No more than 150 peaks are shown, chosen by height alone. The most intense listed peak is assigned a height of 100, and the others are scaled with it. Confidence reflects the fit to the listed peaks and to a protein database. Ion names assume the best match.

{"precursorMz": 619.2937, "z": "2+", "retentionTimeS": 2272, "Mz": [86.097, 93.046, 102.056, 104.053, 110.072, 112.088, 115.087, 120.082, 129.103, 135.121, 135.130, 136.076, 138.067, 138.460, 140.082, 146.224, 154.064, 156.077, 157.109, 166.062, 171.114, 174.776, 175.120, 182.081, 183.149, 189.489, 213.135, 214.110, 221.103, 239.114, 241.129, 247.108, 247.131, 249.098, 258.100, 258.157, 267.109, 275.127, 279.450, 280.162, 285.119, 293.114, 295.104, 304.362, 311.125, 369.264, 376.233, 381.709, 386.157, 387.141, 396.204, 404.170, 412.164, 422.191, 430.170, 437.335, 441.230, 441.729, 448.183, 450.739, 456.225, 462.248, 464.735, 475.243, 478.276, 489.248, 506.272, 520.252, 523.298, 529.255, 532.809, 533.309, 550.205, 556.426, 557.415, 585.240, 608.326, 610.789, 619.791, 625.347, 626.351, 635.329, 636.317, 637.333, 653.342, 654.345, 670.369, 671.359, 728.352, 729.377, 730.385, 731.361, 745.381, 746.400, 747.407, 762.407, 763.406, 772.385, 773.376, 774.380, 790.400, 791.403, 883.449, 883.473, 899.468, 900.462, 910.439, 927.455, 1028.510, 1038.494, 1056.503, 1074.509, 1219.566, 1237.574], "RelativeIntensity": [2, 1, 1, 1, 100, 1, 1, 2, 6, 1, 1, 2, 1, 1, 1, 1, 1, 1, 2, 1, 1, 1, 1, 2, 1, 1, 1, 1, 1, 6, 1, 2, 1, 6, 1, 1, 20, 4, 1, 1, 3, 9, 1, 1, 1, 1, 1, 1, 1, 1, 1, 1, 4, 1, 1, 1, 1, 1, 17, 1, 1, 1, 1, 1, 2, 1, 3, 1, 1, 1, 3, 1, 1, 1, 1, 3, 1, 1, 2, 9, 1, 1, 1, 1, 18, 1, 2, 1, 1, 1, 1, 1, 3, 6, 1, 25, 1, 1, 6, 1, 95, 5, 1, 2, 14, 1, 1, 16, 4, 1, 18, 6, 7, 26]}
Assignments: 182.081 is y1; 311.125 is y2; 448.183 is y3; 585.240 is y4; 258.157 is b2; 506.272 is b4; 653.342 is b5; 790.400 is b6; 927.455 is b7; 1056.503 is b8; 293.114 is y2-H2O; 430.170 is y3-H2O; 241.129 is b2-NH3; 489.248 is b4-NH3; 635.329 is b5-H2O; 636.317 is b5-NH3; 772.385 is b6-H2O; 773.376 is b6-NH3; 910.439 is b7-NH3; 1038.494 is b8-H2O; 478.276 is a4; 625.347 is a5; 762.407 is a6; 899.468 is a7; 1028.510 is a8; 1237.574 is precursor; 239.114 is int. HE-CO; 247.131 is int. HH-CO; 249.098 is int. HE-H2O; 267.109 is int. HE; 275.127 is int. HH; 386.157 is int. HHE-H2O; 404.170 is int. HHE; 422.191 is int. FHH; 102.056 is Imm-E; 110.072 is Imm-H; 112.088 is Imm-R-NH3; 120.082 is Imm-F; 136.076 is Imm-Y; 626.351 is a5 isotope; 654.345 is b5 isotope; 763.406 is a6 isotope; 774.380 is b6-NH3 isotope; 791.403 is b6 isotope
Best candidate: RTTFFHHEY
Match confidence: near certain
Elemental formula: C58H76N16O15; Calculated mass: 1236.5676 Da; Error: +4.2 ppm; Share of listed intensity explained: 85%; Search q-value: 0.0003; Species: Homo sapiens; Neutral mass: 1236.573 Da

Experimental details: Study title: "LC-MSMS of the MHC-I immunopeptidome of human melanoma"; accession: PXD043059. Derived from Homo sapiens. Recorded for this sample: extract: MHC class I immunoprecipitated peptides. Measurement was carried out with no protease digestion. Data acquired on orbitrap.